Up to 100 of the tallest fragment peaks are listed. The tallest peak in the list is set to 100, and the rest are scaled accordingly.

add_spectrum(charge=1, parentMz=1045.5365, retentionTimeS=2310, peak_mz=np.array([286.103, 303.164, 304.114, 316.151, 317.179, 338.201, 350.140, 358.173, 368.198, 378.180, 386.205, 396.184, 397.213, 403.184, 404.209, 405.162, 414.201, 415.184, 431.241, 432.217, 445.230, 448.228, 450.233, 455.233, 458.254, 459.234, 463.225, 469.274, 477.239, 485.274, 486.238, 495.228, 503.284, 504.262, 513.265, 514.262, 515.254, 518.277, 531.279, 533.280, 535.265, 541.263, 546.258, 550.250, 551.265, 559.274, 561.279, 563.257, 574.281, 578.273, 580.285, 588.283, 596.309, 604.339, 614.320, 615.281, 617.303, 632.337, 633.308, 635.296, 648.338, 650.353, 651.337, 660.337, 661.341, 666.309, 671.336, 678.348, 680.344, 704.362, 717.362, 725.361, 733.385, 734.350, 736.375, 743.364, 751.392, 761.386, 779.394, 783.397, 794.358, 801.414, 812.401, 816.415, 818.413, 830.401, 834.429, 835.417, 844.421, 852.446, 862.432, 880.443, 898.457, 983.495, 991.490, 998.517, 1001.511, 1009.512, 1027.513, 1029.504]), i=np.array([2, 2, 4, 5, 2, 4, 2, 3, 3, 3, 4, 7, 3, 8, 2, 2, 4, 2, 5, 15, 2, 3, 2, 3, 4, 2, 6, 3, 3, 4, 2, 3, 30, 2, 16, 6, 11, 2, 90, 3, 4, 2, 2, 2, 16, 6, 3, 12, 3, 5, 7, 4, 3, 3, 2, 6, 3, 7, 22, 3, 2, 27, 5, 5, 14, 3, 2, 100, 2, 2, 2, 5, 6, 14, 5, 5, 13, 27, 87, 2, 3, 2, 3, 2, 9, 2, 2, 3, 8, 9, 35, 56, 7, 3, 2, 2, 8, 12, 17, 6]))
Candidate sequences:
1) KSSEVFTTF (almost certain)
Mods: none
Formula: C48H72N10O16
Intensity explained: 64%
Species: Homo sapiens
Observed mass: 1044.529 Da
Order not shown by the fragments: K1-S2
Fragment matches: 286.10 = int(SSE-H2O), 303.16 = b3, 304.11 = int(SSE), 316.15 = int(SEV), 403.18 = int(SSEV), 414.20 = b4-H2O, 415.18 = b4-NH3, 463.23 = int(SEVF), 477.24 = int(EVFT), 503.28 = a5, 513.27 = b5-H2O, 514.26 = b5-H2O 13C, 515.25 = y4, 531.28 = b5, 596.31 = y5-H2O, 614.32 = y5, 650.35 = a6, 660.34 = b6-H2O, 678.35 = b6, 725.36 = y6-H2O, 743.36 = y6, 751.39 = a7, 761.39 = b7-H2O, 779.39 = b7, 830.40 = y7, 852.45 = a8, 862.43 = b8-H2O, 880.44 = b8, 1027.51 = p-H2O

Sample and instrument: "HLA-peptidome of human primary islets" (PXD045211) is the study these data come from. Material from Homo sapiens was analysed. Sample details: material: pancreatic islets; clinical group: non-diabetic donor; treatment: none (untreated); extract: HLA class I-bound peptides (W6/32 immunoprecipitation). The peptides under study were measured in the absence of a protease digestion step. The data come from timsTOF SCP.